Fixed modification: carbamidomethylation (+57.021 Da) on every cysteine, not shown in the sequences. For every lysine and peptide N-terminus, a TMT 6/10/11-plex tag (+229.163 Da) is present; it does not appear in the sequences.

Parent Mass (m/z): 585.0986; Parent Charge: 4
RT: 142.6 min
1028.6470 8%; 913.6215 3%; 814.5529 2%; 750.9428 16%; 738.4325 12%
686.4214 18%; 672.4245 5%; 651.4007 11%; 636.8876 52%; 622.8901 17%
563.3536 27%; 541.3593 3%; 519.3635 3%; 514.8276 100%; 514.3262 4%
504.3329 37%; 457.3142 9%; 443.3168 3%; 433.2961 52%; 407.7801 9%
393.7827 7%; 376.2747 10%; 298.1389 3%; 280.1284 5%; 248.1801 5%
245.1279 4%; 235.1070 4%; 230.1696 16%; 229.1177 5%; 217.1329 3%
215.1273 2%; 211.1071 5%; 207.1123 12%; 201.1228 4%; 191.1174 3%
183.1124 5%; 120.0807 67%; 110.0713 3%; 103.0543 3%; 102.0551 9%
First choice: KNLVDPFVEVSFAGK (confidence 0.99)
PTMs: only the fixed ones
Mass error: -2.5 ppm
Matched intensity: 87%
Bond coverage: 12 of 14
Interpreted peaks: 102.06 = Imm-E, 120.08 = Imm-F, 201.12 = int(VE-CO), 207.11 = int(SF-CO), 211.11 = int(VE-H2O), 217.13 = int(PF-CO), 229.12 = int(VE), 230.17 = cleaved tag, 235.11 = int(SF), 245.13 = int(PF), 376.27 = y1+, 407.78 = b3++, 433.30 = y2+, 457.31 = b4++, 504.33 = y3+, 514.83 = b5++, 563.35 = b6++, 636.89 = b7++, 651.40 = y4+, 686.42 = b8++, 738.43 = y5+, 750.94 = b9++, 814.55 = b3+, 913.62 = b4+, 1028.65 = b5+

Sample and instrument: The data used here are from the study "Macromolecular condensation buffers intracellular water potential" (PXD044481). Sample: Mus musculus. Conditions of this sample: material: primary lung fibroblasts; tmt channels: control, hypoosmotic, hyperosmotic, low temperature, high temperature (duplicates) mixed in one run. Proteolysis was carried out with trypsin. The instrument was Q Exactive, and the fragmentation method was HCD.